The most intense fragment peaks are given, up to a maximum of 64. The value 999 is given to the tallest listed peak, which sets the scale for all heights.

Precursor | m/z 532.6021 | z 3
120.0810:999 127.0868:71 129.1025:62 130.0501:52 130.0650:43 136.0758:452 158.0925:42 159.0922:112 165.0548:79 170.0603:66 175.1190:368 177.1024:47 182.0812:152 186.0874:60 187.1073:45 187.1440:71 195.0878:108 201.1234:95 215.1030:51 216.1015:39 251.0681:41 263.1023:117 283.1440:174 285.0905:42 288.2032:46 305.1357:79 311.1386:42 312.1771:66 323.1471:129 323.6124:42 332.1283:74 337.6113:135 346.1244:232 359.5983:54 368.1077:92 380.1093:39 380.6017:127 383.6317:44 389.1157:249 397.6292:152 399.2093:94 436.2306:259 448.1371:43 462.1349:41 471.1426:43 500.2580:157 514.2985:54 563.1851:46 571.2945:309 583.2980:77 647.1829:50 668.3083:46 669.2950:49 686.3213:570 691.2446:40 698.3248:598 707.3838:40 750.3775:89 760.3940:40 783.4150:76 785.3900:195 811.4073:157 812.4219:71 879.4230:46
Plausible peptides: {"HGQLFDIVDATSHR": "99%"}
Mods: none | Error: -0.5 ppm | Share of listed intensity explained: 59% | From protein: S-adenosyl-L-methionine-dependent methyltransferase (PTSG_05624, F2UBR2) | Protein positions: 270-283 | Species: Salpingoeca rosetta | Order not fixed by the main ion series: H1-G2
Peaks accounted for: immonium F (120.08); b6 (698.32); y6 (686.32); y1 (175.12); y5 (571.29); b4 (436.23); y7 (785.39); b5-H2O(2+) (283.14); y4 (500.26); b7 (811.41); b3 (323.15); internal FD (263.10); b2 (195.09); y3 (399.21); b3-H2O (305.14); b5 (583.30); a7 (783.42); y2 (312.18); internal GQ (186.09); internal VD (215.10); y6-NH3 (669.30); y6-H2O (668.31); internal VD-CO (187.11); y1-NH3 (158.09)

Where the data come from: The study examines the function and protein binding partners of the bacterial sulfonolipid IOR-1A, an inhibitor of rosette formation in the choanoflagellate Salpingoeca rosetta. Synthetic photoaffinity IOR probes were applied to live cells or lysates of S. rosetta and of the bacteria Algoriphagus machipongonensis and Echinicola pacifica. After UV crosslinking, probe-bound proteins were enriched and identified by chemical proteomics. enzyme=trypsin.